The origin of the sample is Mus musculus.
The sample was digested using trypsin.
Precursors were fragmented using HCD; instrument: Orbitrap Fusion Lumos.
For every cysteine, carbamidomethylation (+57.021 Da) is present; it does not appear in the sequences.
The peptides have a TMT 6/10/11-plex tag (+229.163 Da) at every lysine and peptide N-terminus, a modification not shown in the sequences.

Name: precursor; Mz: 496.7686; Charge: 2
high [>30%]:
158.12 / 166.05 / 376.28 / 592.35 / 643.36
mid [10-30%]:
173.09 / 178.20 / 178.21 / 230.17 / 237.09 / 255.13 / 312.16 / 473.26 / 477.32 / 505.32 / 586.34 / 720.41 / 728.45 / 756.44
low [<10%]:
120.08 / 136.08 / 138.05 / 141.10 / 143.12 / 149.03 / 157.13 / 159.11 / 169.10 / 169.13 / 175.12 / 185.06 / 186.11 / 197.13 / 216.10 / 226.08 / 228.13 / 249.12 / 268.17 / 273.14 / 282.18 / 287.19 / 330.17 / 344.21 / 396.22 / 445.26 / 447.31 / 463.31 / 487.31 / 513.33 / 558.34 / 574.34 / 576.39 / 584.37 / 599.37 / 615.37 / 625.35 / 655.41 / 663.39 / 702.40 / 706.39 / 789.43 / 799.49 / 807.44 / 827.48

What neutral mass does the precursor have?
991.523 Da, calculated as (m/z − 1.00728) × 2.

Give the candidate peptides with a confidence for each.
GGELGLAM[Oxidation] (very strong)

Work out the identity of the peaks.
166.05: y1, 173.09: y2-CH4SO, 230.17: tag ion, 237.09: y2, 287.19: b1, 344.21: b2, 445.26: a3, 473.26: b3, 558.34: a4, 586.34: b4, 615.37: a5, 625.35: b5-H2O, 643.36: b5, 728.45: a6, 756.44: b6, 799.49: a7, 827.48: b7

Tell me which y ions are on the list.
y1 and y2.

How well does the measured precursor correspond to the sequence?
Theoretical m/z = 496.7678, thus error = +1.5 ppm.

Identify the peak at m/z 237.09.
The peak at m/z 237.09 is the ion y2, which here means the last 2 residues (AM), charge 1+.